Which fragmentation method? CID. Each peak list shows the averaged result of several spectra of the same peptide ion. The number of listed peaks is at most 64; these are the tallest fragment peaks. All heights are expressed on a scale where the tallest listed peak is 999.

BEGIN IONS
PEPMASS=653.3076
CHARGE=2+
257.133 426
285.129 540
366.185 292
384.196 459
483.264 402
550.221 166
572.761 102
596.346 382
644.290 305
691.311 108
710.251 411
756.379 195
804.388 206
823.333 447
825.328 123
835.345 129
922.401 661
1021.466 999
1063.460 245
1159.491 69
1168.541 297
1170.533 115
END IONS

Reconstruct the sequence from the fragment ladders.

Charge 2+ and m/z 653.3076 put the neutral mass of the precursor at 1304.601 Da.

The y-ion series, read from the C-terminus, with a start of 19.018 (water plus a proton):
y(n) 550.221: +531.203 = an unread stretch
y(n) 710.251: +160.030 = a gap (could be C + G, in either order)
y(n) 823.333: +113.082 = L/I
y(n) 922.401: +99.068 = V
y(n) 1021.466: +99.065 = V
y(n) 1168.541: +147.075 = F
From the final y ion to the full peptide (MH+): 137.07 = H

The b ions, taken from the N-terminus, build up from a proton (1.007):
b2 285.129: +284.122 = a gap (could be F + H, in either order)
b3 384.196: +99.067 = V
b4 483.264: +99.068 = V
b5 596.346: +113.082 = L/I
b(n) 756.379: +160.033 = a gap (could be C + G, in either order)
b(n) 1159.491: +403.112 = an unread stretch
The whole peptide (MH+ - H2O) lies 128.11 above the last b ion, matching K

The steps fix HFVVL(160.033 Da)(403.112 Da)K, where a mass stands for residues that they leave open. Mass does not tell L from I, so L stands for either.

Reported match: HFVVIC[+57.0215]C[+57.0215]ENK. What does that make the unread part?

- C[+57.0215]: calculated 160.031, observed 160.033
- C[+57.0215]EN: calculated 403.116, observed 403.112
The peptide's calculated mass is 1304.601 Da.

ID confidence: secure
What each peak is:
* 1021.466 = y8
* 922.401 = y7
* 285.129 = b2
* 384.196 = b3
* 823.333 = y6
* 257.133 = a2
* 710.251 = y5
* 483.264 = b4
* 596.346 = b5
* 644.290 = parent-H2O^2+
* 1168.541 = y9
* 366.185 = b3-H2O
* 756.379 = b6
* 550.221 = y4
* 1159.491 = b9